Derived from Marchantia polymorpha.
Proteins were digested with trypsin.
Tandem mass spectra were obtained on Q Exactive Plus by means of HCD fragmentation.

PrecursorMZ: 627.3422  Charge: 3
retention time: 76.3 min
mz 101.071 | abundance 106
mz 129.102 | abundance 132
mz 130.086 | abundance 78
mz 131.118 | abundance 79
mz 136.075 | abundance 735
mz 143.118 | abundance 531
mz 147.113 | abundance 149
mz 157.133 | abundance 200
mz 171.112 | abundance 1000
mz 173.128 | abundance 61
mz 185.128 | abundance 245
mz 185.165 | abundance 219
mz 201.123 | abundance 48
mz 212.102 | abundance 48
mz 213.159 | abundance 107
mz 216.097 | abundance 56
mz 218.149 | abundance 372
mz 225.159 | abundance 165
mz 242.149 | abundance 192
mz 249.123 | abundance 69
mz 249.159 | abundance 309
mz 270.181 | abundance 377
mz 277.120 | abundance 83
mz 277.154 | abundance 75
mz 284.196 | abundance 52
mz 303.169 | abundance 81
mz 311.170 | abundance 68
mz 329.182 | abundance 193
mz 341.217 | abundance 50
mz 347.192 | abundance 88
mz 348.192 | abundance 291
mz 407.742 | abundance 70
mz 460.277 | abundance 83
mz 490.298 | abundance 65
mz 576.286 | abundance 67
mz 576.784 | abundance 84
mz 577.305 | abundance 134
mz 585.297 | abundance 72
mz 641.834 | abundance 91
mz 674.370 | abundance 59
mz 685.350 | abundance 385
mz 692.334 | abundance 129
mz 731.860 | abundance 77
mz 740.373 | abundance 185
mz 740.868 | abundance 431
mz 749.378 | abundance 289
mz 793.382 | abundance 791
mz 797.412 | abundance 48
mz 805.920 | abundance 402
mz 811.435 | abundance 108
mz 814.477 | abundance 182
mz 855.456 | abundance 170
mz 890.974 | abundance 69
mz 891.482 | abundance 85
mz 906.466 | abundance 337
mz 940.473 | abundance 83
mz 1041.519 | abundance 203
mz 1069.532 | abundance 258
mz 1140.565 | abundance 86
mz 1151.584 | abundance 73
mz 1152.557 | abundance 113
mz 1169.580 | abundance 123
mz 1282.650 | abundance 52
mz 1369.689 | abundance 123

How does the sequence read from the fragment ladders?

Precursor at m/z 627.3422 and 3+, hence neutral mass 1879.005 Da.

In the y series, reading runs from the C-terminus and begins at water plus a proton (19.018):
y1 147.113: +128.095 = K
y2 218.149: +71.036 = A
y3 347.192: +129.043 = E
y4 460.277: +113.085 = L/I
y6 674.370: +214.093 = possibly D + V (order not shown)
y7 811.435: +137.065 = H
y8 940.473: +129.038 = E
y9 1041.519: +101.046 = T
y10 1169.580: +128.061 = Q
y11 1282.650: +113.070 = L/I
y12 1369.689: +87.039 = S
Interval from the last y ion to the full peptide (MH+): 510.32 = a gap, not read here

In the b series, reading runs from the N-terminus and begins at a proton (1.007):
b2 171.112: +170.105 = possibly A + V, or G + L/I (order not shown)
b3 270.181: +99.069 = V

From b 270.181, y 1369.689 and the neutral mass: 241.15 = possibly L/I + Q (order not shown)

Reading, N- to C-terminus: [gap 170.105]V[gap 241.15]SLQTEH[gap 214.093]LEAK (unresolved stretches are given as masses). Each L may be isoleucine.

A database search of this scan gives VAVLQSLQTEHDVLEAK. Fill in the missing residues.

VA accounts for the 170.105 gap (calc. 170.106).
LQ accounts for the 241.15 gap (calc. 241.143).
DV accounts for the 214.093 gap (calc. 214.095).
Whole peptide: calculated 1879.005 Da, measured 1879.005.

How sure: 0.99
Annotation: 101.071 = immonium Q, 129.102 = y1-H2O, 130.086 = y1-NH3, 143.118 = a2, 147.113 = y1, 171.112 = b2, 185.165 = int(VL-CO), 201.123 = y2-NH3, 213.159 = int(VL), 216.097 = int(QS), 218.149 = y2, 242.149 = int(LQ), 270.181 = b3, 284.196 = int(AVL), 329.182 = y3-H2O, 341.217 = int(VLQ), 347.192 = y3, 460.277 = y4, 576.286 = y10-H2O++, 576.784 = y10-NH3++, 585.297 = y10++, 641.834 = y11++, 674.370 = y6, 685.350 = y12++, 740.373 = y13-H2O++, 740.868 = y13-NH3++, 749.378 = y13++, 797.412 = y14-NH3++, 805.920 = y14++, 811.435 = y7, 855.456 = y15++, 890.974 = y16++, 891.482 = y16++ M+1, 940.473 = y8, 1041.519 = y9, 1152.557 = y10-NH3, 1169.580 = y10, 1282.650 = y11, 1369.689 = y12